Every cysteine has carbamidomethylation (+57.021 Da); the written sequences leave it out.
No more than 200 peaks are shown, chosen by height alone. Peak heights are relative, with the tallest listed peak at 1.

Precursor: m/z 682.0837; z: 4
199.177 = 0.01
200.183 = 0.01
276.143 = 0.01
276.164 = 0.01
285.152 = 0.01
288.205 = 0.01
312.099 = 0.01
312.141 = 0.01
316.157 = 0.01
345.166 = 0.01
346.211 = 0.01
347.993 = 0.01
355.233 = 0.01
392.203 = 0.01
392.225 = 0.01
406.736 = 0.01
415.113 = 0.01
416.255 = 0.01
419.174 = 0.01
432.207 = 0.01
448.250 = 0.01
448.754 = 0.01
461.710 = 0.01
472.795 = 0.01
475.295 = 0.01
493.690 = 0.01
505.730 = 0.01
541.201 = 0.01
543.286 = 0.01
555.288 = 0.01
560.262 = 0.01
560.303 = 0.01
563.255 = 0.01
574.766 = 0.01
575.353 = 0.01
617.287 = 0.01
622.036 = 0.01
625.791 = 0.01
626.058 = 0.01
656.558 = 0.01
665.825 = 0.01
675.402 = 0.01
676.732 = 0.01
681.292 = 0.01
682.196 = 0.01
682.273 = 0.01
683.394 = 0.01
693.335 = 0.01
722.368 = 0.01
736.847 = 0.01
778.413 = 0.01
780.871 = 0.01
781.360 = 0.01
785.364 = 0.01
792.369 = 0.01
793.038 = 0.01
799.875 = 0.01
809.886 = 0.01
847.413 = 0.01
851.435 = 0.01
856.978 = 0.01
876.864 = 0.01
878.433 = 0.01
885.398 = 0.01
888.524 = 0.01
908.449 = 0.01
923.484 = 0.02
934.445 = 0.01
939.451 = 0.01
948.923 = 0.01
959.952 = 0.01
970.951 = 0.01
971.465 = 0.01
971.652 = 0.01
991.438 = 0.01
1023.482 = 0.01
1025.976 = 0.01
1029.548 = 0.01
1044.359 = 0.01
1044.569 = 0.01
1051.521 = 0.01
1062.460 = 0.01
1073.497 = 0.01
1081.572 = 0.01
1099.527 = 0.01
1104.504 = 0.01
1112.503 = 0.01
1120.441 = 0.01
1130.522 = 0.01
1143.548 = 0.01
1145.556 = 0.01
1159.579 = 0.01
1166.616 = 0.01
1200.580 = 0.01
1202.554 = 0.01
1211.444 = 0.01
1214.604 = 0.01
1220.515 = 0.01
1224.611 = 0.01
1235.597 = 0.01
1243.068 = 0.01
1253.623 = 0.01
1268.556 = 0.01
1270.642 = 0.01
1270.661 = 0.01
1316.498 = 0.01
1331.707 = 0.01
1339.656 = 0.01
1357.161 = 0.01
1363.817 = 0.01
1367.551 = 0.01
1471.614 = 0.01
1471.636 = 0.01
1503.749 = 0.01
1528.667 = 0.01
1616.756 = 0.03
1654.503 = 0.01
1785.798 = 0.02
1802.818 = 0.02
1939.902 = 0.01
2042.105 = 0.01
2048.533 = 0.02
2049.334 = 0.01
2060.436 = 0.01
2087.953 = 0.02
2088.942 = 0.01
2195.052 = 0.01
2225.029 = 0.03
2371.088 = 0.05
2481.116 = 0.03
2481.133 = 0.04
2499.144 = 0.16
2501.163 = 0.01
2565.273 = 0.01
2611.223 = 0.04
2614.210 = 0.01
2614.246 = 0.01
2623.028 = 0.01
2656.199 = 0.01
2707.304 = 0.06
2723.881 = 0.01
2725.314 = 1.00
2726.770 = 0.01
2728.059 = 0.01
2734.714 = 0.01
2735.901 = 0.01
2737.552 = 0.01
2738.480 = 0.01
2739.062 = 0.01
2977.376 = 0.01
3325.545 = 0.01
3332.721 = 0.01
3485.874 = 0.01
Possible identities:
* LIQFHFHWGSSDGQGSEHTVNK[+86.0368]K | 35%
Measured neutral mass: 2724.306 Da
Peak identities: 2725.31 -> precursor+, 2499.14 -> y21+, 2371.09 -> y20+, 2481.13 -> y21-H2O+, 1616.76 -> y15+, 1802.82 -> y16+, 1785.80 -> y16-NH3+, 923.48 -> b7+, 1939.90 -> y17+, 1235.60 -> b10-H2O+, 675.40 -> y5+, 555.29 -> b8++, 1270.64 -> y11+, 693.34 -> y12++, 355.23 -> b3+, 736.85 -> y13++, 1253.62 -> b10+, 560.26 -> internal QFHF, 543.29 -> y9++, 406.74 -> y6++, 1112.50 -> y19++, 799.88 -> y15-H2O++, 199.18 -> a2+, 948.92 -> b17-NH3++, 1025.98 -> b18++, 475.30 -> y3+

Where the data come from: The biological source of the sample is Mus musculus. Experimental condition: material: kidney. enzyme=trypsin. Data acquired on timsTOF Pro. Processing: isotope clusters collapsed and converted to charge 1; other peaks left as measured.